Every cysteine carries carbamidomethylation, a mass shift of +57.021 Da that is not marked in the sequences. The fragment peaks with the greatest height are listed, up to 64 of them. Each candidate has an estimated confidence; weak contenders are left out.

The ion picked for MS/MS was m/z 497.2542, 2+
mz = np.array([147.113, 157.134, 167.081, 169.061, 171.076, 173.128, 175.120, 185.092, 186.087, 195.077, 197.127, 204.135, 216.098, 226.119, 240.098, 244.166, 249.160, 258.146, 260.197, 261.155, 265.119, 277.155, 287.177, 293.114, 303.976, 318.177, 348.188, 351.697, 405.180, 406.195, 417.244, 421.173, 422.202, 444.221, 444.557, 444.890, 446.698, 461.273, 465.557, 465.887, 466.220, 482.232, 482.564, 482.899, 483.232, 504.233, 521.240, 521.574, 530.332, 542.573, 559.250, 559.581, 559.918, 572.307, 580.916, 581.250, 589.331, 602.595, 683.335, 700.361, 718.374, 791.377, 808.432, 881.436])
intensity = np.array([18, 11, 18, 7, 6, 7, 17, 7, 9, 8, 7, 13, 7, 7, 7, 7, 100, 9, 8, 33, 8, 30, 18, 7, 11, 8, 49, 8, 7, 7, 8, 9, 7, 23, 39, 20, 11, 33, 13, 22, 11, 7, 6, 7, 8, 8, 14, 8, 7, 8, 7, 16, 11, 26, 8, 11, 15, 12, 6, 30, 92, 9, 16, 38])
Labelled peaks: 147.11 (y1+ +K); 261.16 (y2+ +N); 318.18 (y3+ +G); 417.24 (y4+ +V); 530.33 (y5+ +L); 808.43 (y7+ +DY); 186.09 (b2+ +GQ); 169.06 (b2-NH3+); 559.25 (b5-H2O+)
Candidates, best first:
* GQDYLVGNK	90%
Mods: none; Elemental formula: C43H68N12O15; Intensity explained: 11%; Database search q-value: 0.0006

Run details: This one is from Bos taurus. The sample: material: testes parenchyma. Proteins were subjected to digestion with trypsin. Precursors were fragmented using HCD; instrument: Q Exactive.